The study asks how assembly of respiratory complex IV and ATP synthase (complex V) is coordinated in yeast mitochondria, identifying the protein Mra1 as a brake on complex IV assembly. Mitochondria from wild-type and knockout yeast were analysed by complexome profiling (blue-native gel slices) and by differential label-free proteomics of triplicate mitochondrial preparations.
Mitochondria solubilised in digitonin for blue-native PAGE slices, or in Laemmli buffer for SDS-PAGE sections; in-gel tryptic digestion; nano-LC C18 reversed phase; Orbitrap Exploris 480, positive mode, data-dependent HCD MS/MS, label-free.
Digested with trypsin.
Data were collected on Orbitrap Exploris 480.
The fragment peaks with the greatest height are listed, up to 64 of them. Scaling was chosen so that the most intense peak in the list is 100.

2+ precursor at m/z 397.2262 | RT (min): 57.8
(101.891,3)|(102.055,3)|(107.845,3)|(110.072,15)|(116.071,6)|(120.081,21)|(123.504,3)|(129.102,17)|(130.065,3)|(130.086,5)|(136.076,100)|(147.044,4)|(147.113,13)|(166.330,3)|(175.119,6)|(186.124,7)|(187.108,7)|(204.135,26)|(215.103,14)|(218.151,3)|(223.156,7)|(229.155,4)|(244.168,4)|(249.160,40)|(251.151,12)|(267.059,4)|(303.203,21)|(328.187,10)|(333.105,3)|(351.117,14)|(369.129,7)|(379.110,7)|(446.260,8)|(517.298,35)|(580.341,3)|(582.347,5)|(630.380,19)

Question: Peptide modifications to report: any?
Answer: Yes, list methylation on E4.

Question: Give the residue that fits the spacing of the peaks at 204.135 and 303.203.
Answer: That is a gap of 99.068, so it matches valine (V) (residue mass 99.068).

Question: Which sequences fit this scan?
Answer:
  YLAE[Methyl]VGK [0.90]

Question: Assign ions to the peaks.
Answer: 147.11: y1; 204.14: y2; 303.20: y3; 446.26: y4; 517.30: y5; 630.38: y6; 129.10: y1-H2O; 130.09: y1-NH3; 186.12: y2-H2O; 187.11: y2-NH3; 249.16: a2; 215.10: int AE[Methyl]; 328.19: int LAE[Methyl]; 136.08: Y immonium

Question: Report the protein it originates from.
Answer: High-affinity hexose transporter HXT6 (HXT6, P39003), residues 262 to 268; it is shared, with other genes numbering 1.